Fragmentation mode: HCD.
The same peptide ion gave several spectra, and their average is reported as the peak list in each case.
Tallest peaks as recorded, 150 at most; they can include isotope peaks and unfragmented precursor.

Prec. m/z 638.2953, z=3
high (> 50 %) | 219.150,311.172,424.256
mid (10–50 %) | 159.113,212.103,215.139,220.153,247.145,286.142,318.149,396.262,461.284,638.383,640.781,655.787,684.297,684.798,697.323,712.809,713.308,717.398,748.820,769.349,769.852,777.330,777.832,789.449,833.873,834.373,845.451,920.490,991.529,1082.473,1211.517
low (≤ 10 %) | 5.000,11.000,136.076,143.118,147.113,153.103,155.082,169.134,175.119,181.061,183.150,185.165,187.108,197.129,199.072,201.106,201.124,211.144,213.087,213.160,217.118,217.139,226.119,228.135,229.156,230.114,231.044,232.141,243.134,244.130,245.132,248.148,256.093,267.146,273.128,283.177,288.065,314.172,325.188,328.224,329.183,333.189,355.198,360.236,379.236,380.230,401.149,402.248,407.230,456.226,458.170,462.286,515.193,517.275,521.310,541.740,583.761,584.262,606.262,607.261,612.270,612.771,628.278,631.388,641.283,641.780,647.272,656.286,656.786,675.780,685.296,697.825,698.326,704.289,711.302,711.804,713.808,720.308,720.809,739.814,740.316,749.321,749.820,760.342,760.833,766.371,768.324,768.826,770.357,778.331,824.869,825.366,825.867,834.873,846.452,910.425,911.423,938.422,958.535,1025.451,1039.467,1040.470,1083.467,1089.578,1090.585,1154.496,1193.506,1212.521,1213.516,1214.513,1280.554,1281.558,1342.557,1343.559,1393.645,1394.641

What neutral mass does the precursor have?
Mass (neutral) 1911.864 Da, computed as (m/z − 1.00728) × 3.

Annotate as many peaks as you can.
147.113 y1; 212.103 internal GGP; 219.150 a2; 220.153 a2 13C; 228.135 internal IGG; 247.145 b2; 248.148 b2 13C; 325.188 internal IGGP; 329.183 internal GLTG; 401.149 internal PMGD; 461.284 y4; 462.286 y4 13C; 606.262 y9++; 631.388 y6; 711.302 y11-H2O++; 711.804 y11-H2O++ 13C; 720.308 y11++; 720.809 y11++ 13C; 739.814 y12-H2O++; 740.316 y12-H2O++ 13C; 748.820 y12++; 749.321 y12++ 13C; 749.820 y12++ 13C2; 768.324 y13-H2O++; 768.826 y13-H2O++ 13C; 777.330 y13++; 777.832 y13++ 13C; 778.331 y13++ 13C2; 824.869 y14-H2O++; 825.366 y14-H2O++ 13C; 825.867 y14-H2O++ 13C2; 833.873 y14++; 834.373 y14++ 13C; 834.873 y14++ 13C2; 1039.467 y7; 1040.470 y7 13C; 1154.496 y8; 1193.506 y9-H2O; 1211.517 y9; 1212.521 y9 13C; 1213.516 y9 13C2; 1214.513 y9 13C3; 1342.557 y10; 1343.559 y10 13C

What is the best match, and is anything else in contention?
FVIGGPMGDC(gsh)GLTGRK, probability 0.99